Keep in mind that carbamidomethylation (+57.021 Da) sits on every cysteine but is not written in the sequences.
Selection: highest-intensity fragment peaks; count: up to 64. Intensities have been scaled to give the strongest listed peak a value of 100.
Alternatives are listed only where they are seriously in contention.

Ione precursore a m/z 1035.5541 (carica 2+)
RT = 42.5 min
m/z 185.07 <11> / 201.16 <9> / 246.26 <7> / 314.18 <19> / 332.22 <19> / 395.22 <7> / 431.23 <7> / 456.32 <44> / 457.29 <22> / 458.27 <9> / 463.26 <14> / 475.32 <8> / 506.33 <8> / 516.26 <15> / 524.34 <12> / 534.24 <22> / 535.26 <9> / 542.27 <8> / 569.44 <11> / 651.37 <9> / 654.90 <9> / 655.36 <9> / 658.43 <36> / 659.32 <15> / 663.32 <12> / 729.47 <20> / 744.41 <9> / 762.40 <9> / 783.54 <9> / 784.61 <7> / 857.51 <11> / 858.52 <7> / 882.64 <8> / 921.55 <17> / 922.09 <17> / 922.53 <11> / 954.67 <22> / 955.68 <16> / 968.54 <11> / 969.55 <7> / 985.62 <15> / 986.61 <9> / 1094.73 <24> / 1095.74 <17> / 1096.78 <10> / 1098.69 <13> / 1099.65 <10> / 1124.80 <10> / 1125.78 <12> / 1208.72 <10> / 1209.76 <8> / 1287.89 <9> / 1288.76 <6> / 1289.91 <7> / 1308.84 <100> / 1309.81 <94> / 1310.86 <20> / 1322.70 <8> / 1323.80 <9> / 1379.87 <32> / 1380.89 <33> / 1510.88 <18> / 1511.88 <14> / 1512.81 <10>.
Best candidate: EVPSFMAPIIQQAPESVVK
Match probability: 99%
Alternatives: none
PTMs: none
Chemical formula: C94H152N22O28S
Theoretical neutral mass: 2069.0867 Da
Matched intensity: 53%
Bond coverage: 10 of 18
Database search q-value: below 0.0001
From protein: TENA/THI-4 domain protein (Nmar_0288, A9A400)
Species: Nitrosopumilus maritimus
Order not fixed by the main ion series: E1-V2, P3-F5, P8-I9, P14-V17, V18-K19
Annotated peaks:
201.16 a2
246.26 y2
395.22 b4-H2O
542.27 b5-H2O
654.90 y12²⁺
658.43 y6
659.32 y6+i
663.32 a6
729.47 y7
744.41 b7-H2O
762.40 b7
857.51 y8
858.52 y8+i
921.55 y17²⁺
968.54 y9-NH3
969.55 y9-NH3+i
985.62 y9
986.61 y9+i
1098.69 y10
1099.65 y10+i
1308.84 y12
1309.81 y12+i
1323.80 b12-H2O
1379.87 y13
1380.89 y13+i
1510.88 y14
1511.88 y14+i

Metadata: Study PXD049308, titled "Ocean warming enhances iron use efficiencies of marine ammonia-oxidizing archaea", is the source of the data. The sample was obtained from Nitrosopumilus maritimus SCM1. Experimental condition: strain: SCM1; material: whole cells; medium: trace metal clean medium with 1 mM ammonia. Proteins were subjected to digestion with trypsin. The peptides were measured on Orbitrap Fusion. The fragment scans are low resolution (about ±0.5 m/z).